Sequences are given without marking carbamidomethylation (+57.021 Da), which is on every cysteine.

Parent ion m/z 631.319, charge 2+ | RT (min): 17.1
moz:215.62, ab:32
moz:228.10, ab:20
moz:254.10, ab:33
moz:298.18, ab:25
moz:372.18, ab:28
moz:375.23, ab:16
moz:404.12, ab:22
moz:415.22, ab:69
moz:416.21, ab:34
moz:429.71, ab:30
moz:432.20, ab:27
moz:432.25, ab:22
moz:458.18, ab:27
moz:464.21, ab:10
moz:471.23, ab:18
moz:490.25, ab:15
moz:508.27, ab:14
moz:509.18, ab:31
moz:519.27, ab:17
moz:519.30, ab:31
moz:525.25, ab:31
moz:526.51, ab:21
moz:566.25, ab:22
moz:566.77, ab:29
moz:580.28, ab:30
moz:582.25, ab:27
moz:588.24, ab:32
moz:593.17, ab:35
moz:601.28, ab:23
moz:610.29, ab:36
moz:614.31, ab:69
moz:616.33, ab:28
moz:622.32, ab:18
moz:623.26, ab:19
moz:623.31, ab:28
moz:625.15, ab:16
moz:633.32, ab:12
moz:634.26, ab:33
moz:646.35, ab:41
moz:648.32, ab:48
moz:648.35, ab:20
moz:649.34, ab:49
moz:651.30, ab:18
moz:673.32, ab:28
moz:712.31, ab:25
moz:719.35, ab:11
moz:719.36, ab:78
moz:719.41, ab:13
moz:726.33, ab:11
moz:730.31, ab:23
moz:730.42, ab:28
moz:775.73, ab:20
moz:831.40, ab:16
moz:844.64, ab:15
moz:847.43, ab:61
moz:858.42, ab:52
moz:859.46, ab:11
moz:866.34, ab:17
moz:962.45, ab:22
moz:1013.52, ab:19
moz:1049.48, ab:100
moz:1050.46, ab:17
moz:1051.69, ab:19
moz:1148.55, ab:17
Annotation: y_3 375.23, y_4-NH3 415.22, y_4 432.25, y_5 519.27, y_11-NH3++ 566.25, b_6 614.31, precursor-H2O++ 622.32, y_6 648.32, y_7 719.36, b_7-NH3 726.33, y_9 962.45, y_10 1049.48, y_11 1148.55
Suggested sequence: IVSENAESGDLK 99%
Mods: none

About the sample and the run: The sample was digested using trypsin. Measured on timsTOF Pro.